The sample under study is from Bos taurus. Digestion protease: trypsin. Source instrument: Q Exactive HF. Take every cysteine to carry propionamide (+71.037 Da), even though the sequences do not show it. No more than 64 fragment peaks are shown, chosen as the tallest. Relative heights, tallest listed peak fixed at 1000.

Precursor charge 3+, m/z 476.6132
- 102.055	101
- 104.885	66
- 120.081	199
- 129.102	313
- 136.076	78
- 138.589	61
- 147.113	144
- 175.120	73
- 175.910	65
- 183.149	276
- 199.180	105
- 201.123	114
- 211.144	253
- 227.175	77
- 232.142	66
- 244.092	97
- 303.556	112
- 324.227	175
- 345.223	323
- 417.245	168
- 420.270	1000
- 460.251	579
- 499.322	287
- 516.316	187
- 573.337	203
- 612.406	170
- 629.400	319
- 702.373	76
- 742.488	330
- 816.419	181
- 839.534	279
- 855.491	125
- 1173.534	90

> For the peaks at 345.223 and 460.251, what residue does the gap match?
Gap: 115.028 | Match: aspartate (D) | Residue mass: 115.027

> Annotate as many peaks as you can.
175.120: y1, 232.142: y2, 345.223: y3, 460.251: y4, 573.337: y5, 702.373: y6, 816.419: y7, 499.322: b5, 612.406: b6, 855.491: b8, 102.055: imm. E

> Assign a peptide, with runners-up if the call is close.
KAVSLINEIDIGR - very strong